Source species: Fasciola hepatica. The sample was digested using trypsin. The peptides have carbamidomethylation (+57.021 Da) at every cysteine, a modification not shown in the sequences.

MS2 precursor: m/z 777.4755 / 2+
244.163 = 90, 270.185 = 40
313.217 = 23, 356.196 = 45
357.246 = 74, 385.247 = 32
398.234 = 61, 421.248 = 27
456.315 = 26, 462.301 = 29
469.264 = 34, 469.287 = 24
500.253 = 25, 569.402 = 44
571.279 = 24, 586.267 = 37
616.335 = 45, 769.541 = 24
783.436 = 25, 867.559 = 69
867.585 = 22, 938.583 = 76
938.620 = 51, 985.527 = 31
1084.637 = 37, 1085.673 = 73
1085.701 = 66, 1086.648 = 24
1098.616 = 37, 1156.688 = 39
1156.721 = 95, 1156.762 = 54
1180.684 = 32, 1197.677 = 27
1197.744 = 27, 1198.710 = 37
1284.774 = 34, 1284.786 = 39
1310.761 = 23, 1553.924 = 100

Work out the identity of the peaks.
244.163,y2 +PK
357.246,y3 +I
456.315,y4 +V
569.402,y5 +L
867.559,y8 +NAL
938.620,y9 +A
1085.673,y10 +F
1156.721,y11 +A
1284.774,y12 +Q
270.185,b3 +LGV
398.234,b4 +Q
469.264,b5 +A
616.335,b6 +F
985.527,b10
1098.616,b11 +L
1197.677,b12 +V
1310.761,b13 +I
1180.684,b12-NH3
1553.924,precursor

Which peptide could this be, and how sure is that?
LGVQAFANALLVIPK [confident]

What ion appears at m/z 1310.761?
It is b13 at m/z 1310.761: the first 13 residues (LGVQAFANALLVI), charge 1+.

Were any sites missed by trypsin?
It has none.

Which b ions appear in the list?
b3, b4, b5, b6, b10, b11, b12 and b13.